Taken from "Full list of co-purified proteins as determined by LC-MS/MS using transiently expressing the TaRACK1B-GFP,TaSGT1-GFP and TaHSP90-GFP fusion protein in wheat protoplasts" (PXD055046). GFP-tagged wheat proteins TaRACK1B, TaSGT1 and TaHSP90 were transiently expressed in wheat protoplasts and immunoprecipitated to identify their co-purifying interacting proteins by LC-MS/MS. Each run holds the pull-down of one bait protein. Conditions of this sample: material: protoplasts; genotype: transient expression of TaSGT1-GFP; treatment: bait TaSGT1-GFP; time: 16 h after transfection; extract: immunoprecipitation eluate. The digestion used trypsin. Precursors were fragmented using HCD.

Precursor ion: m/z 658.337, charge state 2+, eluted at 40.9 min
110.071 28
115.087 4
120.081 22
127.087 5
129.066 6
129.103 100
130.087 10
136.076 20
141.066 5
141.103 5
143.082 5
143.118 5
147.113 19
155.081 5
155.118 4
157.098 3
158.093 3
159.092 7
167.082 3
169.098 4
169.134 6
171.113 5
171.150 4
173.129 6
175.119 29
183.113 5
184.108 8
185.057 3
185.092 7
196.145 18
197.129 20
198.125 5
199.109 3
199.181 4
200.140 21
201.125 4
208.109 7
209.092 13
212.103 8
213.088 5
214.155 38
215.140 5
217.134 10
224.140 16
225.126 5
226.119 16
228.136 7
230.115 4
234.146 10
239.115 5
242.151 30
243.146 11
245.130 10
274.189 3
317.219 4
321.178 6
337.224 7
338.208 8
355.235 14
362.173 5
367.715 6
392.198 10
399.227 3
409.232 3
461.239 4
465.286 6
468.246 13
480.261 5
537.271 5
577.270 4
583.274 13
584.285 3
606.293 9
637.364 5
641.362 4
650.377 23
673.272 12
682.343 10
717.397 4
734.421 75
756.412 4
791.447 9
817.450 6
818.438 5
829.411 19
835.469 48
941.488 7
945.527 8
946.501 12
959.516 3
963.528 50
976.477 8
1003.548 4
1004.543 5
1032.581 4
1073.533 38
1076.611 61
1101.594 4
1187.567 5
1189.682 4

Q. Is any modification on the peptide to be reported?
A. Negative.

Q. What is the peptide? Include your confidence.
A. {"KNPFFVDFSSK": 0.99}

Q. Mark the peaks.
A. {"120.081": "imm(F)", "129.103": "y1-H2O", "130.087": "y1-NH3", "147.113": "y1", "226.119": "b2-NH3", "234.146": "y2", "243.146": "b2", "321.178": "y3", "468.246": "y4", "537.271": "y9^2", "583.274": "y5", "682.343": "y6", "829.411": "y7", "976.477": "y8", "1073.533": "y9", "1187.567": "y10"}

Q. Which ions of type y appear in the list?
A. y1, y2, y3, y4, y5, y6, y7, y8, y9 and y10.

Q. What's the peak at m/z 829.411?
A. The identity of the m/z 829.411 peak is y7: the last 7 residues (FVDFSSK), charge 1+.